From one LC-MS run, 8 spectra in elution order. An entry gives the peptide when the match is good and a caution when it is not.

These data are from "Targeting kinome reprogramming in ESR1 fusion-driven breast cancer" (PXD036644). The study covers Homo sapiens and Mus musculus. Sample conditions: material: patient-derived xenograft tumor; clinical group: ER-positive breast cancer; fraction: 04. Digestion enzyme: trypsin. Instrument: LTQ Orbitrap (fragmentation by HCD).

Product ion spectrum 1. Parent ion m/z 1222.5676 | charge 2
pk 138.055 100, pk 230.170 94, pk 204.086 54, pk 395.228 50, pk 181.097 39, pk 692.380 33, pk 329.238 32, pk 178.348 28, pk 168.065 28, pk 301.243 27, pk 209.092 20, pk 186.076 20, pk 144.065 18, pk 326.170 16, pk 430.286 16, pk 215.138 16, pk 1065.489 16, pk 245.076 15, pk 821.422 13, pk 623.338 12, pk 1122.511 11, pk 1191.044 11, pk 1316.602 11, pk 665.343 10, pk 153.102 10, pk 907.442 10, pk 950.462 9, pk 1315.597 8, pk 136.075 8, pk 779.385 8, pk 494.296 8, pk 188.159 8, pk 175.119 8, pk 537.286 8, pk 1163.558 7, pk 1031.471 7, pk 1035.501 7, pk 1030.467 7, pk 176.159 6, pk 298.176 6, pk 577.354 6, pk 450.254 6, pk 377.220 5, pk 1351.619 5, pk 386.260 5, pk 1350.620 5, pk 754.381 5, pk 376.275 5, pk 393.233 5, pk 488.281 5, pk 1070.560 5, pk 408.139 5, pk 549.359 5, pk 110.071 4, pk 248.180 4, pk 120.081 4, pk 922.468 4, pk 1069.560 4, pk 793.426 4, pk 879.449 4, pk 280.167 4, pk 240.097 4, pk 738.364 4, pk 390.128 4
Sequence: [TMT6plex]-VTFDEEN[Deamidated]GLDEYDEVPM[Oxidation]PV
How sure: 0.50
Labelled peaks:
120.081 imm. F
136.075 imm. Y
215.138 y2
230.170 tag ion
298.176 y3-CH4SO
301.243 a1
326.170 int EVP
329.238 b1
390.128 int DEY-H2O
395.228 y4-CH4SO
408.139 int DEY
430.286 b2
494.296 y5-CH4SO
549.359 a3
577.354 b3
623.338 y6-CH4SO
692.380 b4
738.364 y7-CH4SO
793.426 a5
821.422 b5
922.468 a6
950.462 b6
1030.467 y9-CH4SO
1031.471 y9-CH4SO M+1
1065.489 b7
1122.511 b8
1315.597 y12-CH4SO
1316.602 y12-CH4SO M+1
1350.620 b10
1351.619 b10 M+1

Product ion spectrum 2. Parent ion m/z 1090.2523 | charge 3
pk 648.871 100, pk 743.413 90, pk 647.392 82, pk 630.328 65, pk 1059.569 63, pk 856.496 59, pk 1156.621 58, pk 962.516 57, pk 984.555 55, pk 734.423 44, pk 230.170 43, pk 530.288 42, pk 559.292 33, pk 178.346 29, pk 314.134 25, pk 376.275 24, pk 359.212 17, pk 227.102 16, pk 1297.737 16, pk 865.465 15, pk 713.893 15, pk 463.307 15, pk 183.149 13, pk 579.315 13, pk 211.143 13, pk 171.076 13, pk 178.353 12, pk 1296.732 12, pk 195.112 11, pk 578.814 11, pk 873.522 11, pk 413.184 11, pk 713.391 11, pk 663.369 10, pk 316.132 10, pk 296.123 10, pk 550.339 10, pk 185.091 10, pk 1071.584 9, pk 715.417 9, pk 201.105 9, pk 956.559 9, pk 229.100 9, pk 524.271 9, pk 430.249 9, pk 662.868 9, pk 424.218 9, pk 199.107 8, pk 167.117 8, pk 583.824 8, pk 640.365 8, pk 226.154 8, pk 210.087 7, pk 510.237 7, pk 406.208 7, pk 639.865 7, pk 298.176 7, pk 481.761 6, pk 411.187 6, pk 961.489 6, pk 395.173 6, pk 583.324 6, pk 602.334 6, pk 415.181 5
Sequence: [TMT6plex]-EAEALLQSM[Oxidation]GLTPESPIVPPPMSPSSK[TMT6plex] isolated at M+1
How sure: 0.75
Next best: [TMT6plex]-EAEALLQSMGLTPESP[Oxidation]IVPPPMSPSSK[TMT6plex] isolated at M+1 0.10; [TMT6plex]-EAEALLQSMGLTP[Oxidation]ESPIVPPPMSPSSK[TMT6plex] isolated at M+1 0.05
Too few site-determining ions to place the modification firmly.
Labelled peaks (top candidate):
167.117 int PP-CO
183.149 int PI-CO
185.091 int SP
195.112 int PP
199.107 int TP
201.105 int PM-CO
211.143 int PI
227.102 int PE
229.100 int PM
230.170 tag ion
296.123 int PES-H2O
298.176 int SPI
314.134 int PES
316.132 int PMS
359.212 b1
376.275 y1
411.187 int PESP
413.184 int PPMS
415.181 int TPES
430.249 b2
463.307 y2
481.761 y7(2+)
510.237 int PPPMS
524.271 int PESPI
530.288 y8(2+)
550.339 y3
559.292 b3
578.814 y9(2+)
579.315 y9(2+) M+1
602.334 a4
630.328 b4
647.392 y4
715.417 a5
734.423 y5
743.413 b5
856.496 b6
865.465 y6
956.559 a7
962.516 y7
984.555 b7
1059.569 y8
1071.584 b8
1156.621 y9

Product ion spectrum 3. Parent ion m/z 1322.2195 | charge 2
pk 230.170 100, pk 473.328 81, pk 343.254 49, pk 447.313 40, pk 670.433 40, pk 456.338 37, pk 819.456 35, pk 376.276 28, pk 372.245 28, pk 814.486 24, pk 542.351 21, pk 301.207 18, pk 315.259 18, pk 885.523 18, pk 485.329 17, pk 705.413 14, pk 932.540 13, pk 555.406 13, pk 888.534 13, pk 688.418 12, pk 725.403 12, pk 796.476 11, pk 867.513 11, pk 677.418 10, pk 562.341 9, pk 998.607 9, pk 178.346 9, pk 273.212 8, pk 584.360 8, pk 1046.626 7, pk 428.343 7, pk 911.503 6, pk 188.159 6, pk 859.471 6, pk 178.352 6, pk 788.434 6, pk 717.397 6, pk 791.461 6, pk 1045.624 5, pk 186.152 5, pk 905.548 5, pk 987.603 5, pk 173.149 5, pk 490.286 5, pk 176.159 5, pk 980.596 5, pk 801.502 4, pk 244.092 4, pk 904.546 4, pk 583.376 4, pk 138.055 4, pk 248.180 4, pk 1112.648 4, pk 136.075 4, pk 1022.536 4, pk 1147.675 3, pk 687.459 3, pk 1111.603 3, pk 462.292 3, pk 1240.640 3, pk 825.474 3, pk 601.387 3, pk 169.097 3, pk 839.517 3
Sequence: [TMT6plex]-AALGYNILTQEEAQSVYDAK[TMT6plex] isolated at M+1
How sure: 0.80
Next best: [TMT6plex]-AALGYNILTQEEAQ[Deamidated]SVYDAK[TMT6plex] 0.05
Deamidation and a 13C precursor both add about 1 Da.
Labelled peaks (top candidate):
136.075 imm. Y
230.170 tag ion
273.212 a1
301.207 b1
372.245 b2
376.276 y1
447.313 y2
485.329 b3
542.351 b4
562.341 y3
677.418 a5
705.413 b5
725.403 y4
791.461 a6
819.456 b6
904.546 a7
905.548 a7 M+1
911.503 y6
932.540 b7
1022.536 y7-NH3
1045.624 b8
1046.626 b8 M+1

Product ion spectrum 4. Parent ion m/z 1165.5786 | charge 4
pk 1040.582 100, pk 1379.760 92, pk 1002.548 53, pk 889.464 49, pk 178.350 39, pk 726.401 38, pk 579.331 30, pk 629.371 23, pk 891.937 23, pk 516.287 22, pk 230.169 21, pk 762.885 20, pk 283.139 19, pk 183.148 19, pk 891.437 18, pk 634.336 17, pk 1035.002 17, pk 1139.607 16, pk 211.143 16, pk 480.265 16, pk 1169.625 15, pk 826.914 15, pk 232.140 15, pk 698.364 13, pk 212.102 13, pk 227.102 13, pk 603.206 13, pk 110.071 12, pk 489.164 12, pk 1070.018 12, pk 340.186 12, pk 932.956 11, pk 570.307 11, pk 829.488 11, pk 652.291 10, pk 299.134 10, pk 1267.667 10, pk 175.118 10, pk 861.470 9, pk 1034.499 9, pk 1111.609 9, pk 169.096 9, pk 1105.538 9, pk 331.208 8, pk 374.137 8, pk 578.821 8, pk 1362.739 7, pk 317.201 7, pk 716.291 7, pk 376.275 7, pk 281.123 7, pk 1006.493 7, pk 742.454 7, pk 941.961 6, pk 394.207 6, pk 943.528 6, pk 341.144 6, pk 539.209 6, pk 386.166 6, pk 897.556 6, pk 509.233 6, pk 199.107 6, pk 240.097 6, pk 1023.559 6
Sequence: [TMT6plex]-SYVFYLHQQEQETQGAAAPANPEM[Oxidation]DNLPLEPNSILGQVGR isolated at M+2
How sure: 0.65
Next best: [TMT6plex]-SYVFYLHQQEQETQGAAAP[Oxidation]ANPEMDNLPLEPNSILGQVGR isolated at M+2 0.15; [TMT6plex]-SYVFYLHQQEQETQGAAAPANP[Oxidation]EMDNLPLEPNSILGQVGR isolated at M+2 0.15
Too few site-determining ions to place the modification firmly.
Labelled peaks (top candidate):
110.071 imm. H
169.096 int AP
175.118 y1
183.148 int LP-CO
199.107 int PE-CO
211.143 int LP
212.102 int NP
227.102 int PE
230.169 tag ion
232.140 y2
281.123 int PNS-H2O
283.139 int PAN
299.134 int PNS
317.201 b1
331.208 y3
340.186 int PLE
341.144 int NPE
374.137 int PEM[Oxidation]
386.166 int QQE
480.265 b2
489.164 int PEM[Oxidation]D
509.233 int PANPE
516.287 y5
570.307 b7(2+)
579.331 b3
603.206 int PEM[Oxidation]DN
629.371 y6
634.336 b8(2+)
698.364 b9(2+)
716.291 int PEM[Oxidation]DNL
726.401 b4
742.454 y7
762.885 b10(2+)
826.914 b11(2+)
829.488 y8
861.470 a5
889.464 b5
891.437 b12(2+)
891.937 b12(2+) M+1
932.956 b13-H2O(2+)
941.961 b13(2+)
943.528 y9
1002.548 b6
1023.559 y10-NH3
1034.499 b15(2+)
1035.002 b15(2+) M+1
1040.582 y10
1070.018 b16(2+)
1105.538 b17(2+)
1111.609 a7
1139.607 b7
1169.625 y11
1267.667 b8
1362.739 y13-NH3
1379.760 y13

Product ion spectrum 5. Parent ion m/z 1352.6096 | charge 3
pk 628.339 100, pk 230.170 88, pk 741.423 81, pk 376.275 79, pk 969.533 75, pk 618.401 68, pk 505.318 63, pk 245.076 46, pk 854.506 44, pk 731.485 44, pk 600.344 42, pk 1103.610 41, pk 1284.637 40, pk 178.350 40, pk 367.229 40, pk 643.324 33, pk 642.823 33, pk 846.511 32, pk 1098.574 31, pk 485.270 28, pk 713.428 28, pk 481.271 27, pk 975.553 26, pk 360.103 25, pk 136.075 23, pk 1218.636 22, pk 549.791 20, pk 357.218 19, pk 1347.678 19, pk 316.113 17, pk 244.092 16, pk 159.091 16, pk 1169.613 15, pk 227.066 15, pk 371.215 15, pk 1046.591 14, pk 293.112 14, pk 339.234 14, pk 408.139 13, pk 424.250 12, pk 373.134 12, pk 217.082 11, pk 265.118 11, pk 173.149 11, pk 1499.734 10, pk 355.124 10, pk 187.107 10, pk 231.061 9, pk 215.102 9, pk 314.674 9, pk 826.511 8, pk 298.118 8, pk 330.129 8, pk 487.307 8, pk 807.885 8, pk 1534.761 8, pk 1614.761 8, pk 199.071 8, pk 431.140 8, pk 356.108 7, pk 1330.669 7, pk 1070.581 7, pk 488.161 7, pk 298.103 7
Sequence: [TMT6plex]-HGGFILDEADVDDEYEDEDQWEDGAEDILEK[TMT6plex] isolated at M+1
How sure: 0.95
Chemical formula: C170[13C]8H258N38[15N]2O68 | Theoretical neutral mass: 4053.8169 Da | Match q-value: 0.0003
Labelled peaks:
136.075 imm. Y
159.091 imm. W
187.107 int DV-CO
215.102 int DV
217.082 int DE-CO
227.066 int DE-H2O
230.170 tag ion
231.061 int DD
244.092 int DQ
245.076 int DE
265.118 int EY-CO
293.112 int EY
298.103 int DEA-H2O
314.674 b4(2+)
316.113 int DEA
330.129 int DVD
339.234 a1
355.124 int EDQ-H2O
360.103 int DDE
367.229 b1
371.215 b5(2+)
373.134 int EDQ
376.275 y1
408.139 int DEY
424.250 b2
431.140 int DEAD
481.271 b3
485.270 b7(2+)
487.307 y2-H2O
488.161 int DEDQ
505.318 y2
549.791 b8(2+)
600.344 a4
618.401 y3
628.339 b4
642.823 b10(2+)
643.324 b10(2+) M+1
713.428 a5
731.485 y4
741.423 b5
826.511 a6
846.511 y5
854.506 b6
969.533 b7
975.553 y6
1046.591 y7
1070.581 a8
1098.574 b8
1103.610 y8
1169.613 b9
1218.636 y9
1284.637 b10
1347.678 y10

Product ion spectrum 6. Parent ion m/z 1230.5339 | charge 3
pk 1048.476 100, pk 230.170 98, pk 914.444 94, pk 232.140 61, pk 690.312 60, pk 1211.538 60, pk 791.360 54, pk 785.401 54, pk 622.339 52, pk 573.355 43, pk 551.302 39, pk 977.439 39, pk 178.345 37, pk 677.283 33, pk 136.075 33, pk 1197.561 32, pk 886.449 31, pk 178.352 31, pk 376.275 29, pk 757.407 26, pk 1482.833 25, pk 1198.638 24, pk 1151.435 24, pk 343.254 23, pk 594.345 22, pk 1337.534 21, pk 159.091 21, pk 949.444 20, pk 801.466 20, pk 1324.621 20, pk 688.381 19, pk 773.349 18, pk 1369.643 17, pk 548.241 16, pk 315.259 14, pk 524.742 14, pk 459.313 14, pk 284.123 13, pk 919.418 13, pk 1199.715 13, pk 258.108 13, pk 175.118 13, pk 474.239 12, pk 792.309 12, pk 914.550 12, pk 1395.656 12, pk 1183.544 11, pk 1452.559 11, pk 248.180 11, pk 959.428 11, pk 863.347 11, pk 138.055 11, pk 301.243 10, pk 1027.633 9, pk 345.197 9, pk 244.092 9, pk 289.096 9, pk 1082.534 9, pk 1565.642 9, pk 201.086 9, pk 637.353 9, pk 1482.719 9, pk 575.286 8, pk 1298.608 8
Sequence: [TMT6plex]-DETDTWAYIAAEGDQEVLDSVC[Carbamidomethyl]QADENSDGR isolated at M+1
How sure: 0.85
Next best: [TMT6plex]-DETDTWAYIAAEGDQ[Deamidated]EVLDSVC[Carbamidomethyl]QADENSDGR 0.15
Deamidation and a 13C precursor both add about 1 Da.
Chemical formula: C149[13C]4H231N40[15N]O63S | Theoretical neutral mass: 3687.5958 Da | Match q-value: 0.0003
Labelled peaks (top candidate):
136.075 imm. Y
159.091 imm. W
175.118 y1
201.086 int AE
230.170 tag ion
232.140 y2
244.092 int DQ
258.108 int QE
289.096 int C[Carbamidomethyl]Q
345.197 b1
474.239 b2
548.241 y5
575.286 b3
677.283 y6
690.312 b4
773.349 b5-H2O
791.360 b5
792.309 y7
863.347 y8
949.444 a6
959.428 b6-H2O
977.439 b6
1048.476 b7
1151.435 y10
1183.544 a8
1211.538 b8
1324.621 b9
1337.534 y12
1395.656 b10
1452.559 y13
1565.642 y14

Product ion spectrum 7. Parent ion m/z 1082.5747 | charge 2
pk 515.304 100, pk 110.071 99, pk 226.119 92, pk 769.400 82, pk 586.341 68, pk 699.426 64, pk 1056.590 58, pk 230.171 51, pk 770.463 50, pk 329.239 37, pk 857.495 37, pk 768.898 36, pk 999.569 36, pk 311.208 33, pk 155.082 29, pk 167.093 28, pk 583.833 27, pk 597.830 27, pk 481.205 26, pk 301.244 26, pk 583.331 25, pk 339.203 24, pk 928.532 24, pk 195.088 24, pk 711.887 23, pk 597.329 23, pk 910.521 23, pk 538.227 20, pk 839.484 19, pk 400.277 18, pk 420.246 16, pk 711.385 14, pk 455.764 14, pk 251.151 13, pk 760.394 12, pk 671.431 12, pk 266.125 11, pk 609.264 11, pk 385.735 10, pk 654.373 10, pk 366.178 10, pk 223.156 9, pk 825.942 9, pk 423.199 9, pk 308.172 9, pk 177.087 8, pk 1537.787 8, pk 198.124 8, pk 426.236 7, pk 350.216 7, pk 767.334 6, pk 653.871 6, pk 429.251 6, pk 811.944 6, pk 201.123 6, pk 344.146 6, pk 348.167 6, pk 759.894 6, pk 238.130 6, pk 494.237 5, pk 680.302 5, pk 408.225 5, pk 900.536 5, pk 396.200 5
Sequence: [TMT6plex]-VADALASAAGHLDDLPGALSA
How sure: 0.99
Chemical formula: C91[13C]4H155N24[15N]O32 | Theoretical neutral mass: 2163.1375 Da | Precursor error: -1.2 ppm | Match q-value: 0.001 | Specificity: one end was not made by the enzyme
Labelled peaks:
110.071 imm. H
155.082 int PG
167.093 int GH-CO
177.087 y2
195.088 int GH
201.123 int LS
223.156 int HL-CO
226.119 int PGA
230.171 tag ion
251.151 int HL
266.125 int AGH
301.244 a1
308.172 int GHL
329.239 b1
339.203 int LPGA
344.146 int LDD
366.178 int HLD
400.277 b2
423.199 int GHLD
426.236 int PGALS
481.205 int HLDD
515.304 b3
586.341 b4
597.329 b11(2+)
597.830 b11(2+) M+1
653.871 b12(2+)
671.431 a5
699.426 b5
711.385 b13(2+)
711.887 b13(2+) M+1
759.894 b14-H2O(2+)
768.898 b14(2+)
770.463 b6
839.484 b7-H2O
857.495 b7
900.536 a8
910.521 b8-H2O
928.532 b8
999.569 b9
1056.590 b10

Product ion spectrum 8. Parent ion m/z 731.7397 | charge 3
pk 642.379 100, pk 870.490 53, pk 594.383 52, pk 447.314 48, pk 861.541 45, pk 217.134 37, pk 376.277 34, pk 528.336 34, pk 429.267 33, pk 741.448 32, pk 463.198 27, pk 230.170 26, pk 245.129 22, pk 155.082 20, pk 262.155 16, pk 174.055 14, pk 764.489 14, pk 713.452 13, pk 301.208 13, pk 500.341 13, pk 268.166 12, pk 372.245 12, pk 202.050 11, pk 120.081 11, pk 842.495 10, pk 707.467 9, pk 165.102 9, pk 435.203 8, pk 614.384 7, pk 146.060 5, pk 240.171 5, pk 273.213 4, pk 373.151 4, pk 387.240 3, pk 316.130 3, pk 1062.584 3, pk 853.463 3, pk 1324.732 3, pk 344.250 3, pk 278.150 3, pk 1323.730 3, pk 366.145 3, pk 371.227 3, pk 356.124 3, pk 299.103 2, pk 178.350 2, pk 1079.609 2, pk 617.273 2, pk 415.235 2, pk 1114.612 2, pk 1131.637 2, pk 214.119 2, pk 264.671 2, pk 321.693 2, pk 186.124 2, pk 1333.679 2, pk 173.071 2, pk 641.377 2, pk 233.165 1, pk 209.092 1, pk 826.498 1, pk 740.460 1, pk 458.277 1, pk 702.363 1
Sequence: [TMT6plex]-AAGVNVEPFW[Dioxidation]PGLFAK[TMT6plex]
How sure: 0.90
Chemical formula: C99[13C]8H159N21[15N]2O26 | Theoretical neutral mass: 2192.2036 Da | Precursor error: -2.9 ppm | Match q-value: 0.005
Labelled peaks:
120.081 imm. F
155.082 int PG
186.124 int VN-CO
214.119 int VN
217.134 int PF-CO
230.170 tag ion
245.129 int PF
268.166 int PGL
273.213 a1
301.208 b1
316.130 int W[Dioxidation]P
344.250 a2
366.145 int FW[Dioxidation]
372.245 b2
373.151 int W[Dioxidation]PG
376.277 y1
415.235 int PGLF
429.267 b3
447.314 y2
463.198 int PFW[Dioxidation]
500.341 a4
528.336 b4
594.383 y3
614.384 a5
617.273 int PFW[Dioxidation]PG
642.379 b5
707.467 y4
713.452 a6
741.448 b6
764.489 y5
842.495 a7
853.463 b7-NH3
861.541 y6
870.490 b7
1062.584 y7-NH3
1079.609 y7
1114.612 b9
1323.730 y9
1324.732 y9 M+1